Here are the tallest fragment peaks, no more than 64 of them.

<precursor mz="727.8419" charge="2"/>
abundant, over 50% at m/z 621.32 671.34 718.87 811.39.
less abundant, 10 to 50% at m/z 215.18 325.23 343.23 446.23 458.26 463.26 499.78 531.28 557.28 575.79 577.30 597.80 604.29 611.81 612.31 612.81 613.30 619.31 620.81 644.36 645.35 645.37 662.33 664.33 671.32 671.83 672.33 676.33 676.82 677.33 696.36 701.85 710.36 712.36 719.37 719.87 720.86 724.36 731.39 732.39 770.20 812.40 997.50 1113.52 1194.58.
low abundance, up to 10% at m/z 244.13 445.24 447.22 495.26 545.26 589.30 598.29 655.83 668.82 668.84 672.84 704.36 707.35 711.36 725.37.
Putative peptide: LTQDK[Carboxymethyl]SFNDNSK (0.75)
Fragment assignments:
y4: 463.26
y5: 577.30
y6: 724.36
y7: 811.39
y8: 997.50
y10^2+: 620.81
y11^2+: 671.34
b2: 215.18
b3: 343.23
b4: 458.26
b5: 644.36
b6: 731.39
y4-18: 445.24
y4-17: 446.23
y6-17: 707.35
b3-18: 325.23
prec-18^2+: 718.87
b5 isotope: 645.35
y6 isotope: 725.37
y7 isotope: 812.40

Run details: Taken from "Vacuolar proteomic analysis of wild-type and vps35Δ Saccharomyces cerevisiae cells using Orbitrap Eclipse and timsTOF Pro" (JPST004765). Sample from Saccharomyces cerevisiae. Recorded for this sample: strain: BY4741; material: isolated vacuoles; genotype: vps35 deletion; time: stationary phase. The enzyme used for digestion was trypsin. The fragment scans are low resolution (about ±0.5 m/z).